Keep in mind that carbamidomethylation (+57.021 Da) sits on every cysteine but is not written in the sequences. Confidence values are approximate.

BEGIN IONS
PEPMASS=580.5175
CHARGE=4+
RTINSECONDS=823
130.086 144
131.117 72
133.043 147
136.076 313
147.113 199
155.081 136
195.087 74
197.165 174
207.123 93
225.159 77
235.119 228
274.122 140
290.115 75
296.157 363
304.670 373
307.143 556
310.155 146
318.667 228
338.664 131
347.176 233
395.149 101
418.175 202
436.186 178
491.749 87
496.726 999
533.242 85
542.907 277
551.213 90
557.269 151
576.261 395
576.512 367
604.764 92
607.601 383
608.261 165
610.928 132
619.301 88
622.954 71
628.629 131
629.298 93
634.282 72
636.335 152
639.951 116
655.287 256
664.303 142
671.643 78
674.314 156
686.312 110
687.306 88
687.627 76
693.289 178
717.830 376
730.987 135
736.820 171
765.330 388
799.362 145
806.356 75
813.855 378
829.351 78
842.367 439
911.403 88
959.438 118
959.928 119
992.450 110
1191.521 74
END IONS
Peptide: KICPHGPGYTTDGRDIDECK (prob. 99%)
Modified residues: only the fixed ones
Elemental formula: C96H151N29O34S2
Calculated mass: 2318.0420 Da
Mass error: -0.5 ppm
Bond coverage: 16 of 19
Protein: Fibrillin-2 (FBN2, P35556)
Taxon: Homo sapiens
Observed mass: 2318.041 Da
Residues whose order the peaks leave open: T11-D12, G13-D15
Labelled peaks: 130.09 y1-NH3, 133.04 C(cam) immonium, 136.08 Y immonium, 147.11 y1, 155.08 GP internal, 195.09 HG internal, 207.12 PH-CO internal, 225.16 b2-NH3, 235.12 PH internal, 274.12 IC internal, 290.12 y2-NH3, 307.14 y2, 310.16 b5-NH3++, 318.67 b5++, 338.66 b6-NH3++, 347.18 b6++, 395.15 CPH internal, 418.18 y3-H2O, 436.19 y3, 496.73 y8++, 542.91 y14+++, 551.21 y4, 576.26 precursor-NH3++++, 576.51 precursor-NH3++++ 13C, 604.76 y10++, 607.60 y16+++, 619.30 b5-NH3, 628.63 b17+++, 636.34 b5, 639.95 y17+++, 655.29 y11++, 664.30 y5, 671.64 b18+++, 693.29 y18+++, 730.99 y19+++, 736.82 y12++, 765.33 y13++, 813.86 y14++, 842.37 y15++, 992.45 y8

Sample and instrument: The biological material was derived from Homo sapiens. Sample conditions: strain: HEK293T; material: recombinant protein purified from conditioned medium; genotype: wild type; protein: FBN2 C-terminal fragment. Proteolysis was carried out with trypsin. The mass spectrometer used was Q Exactive, with HCD as the fragmentation method.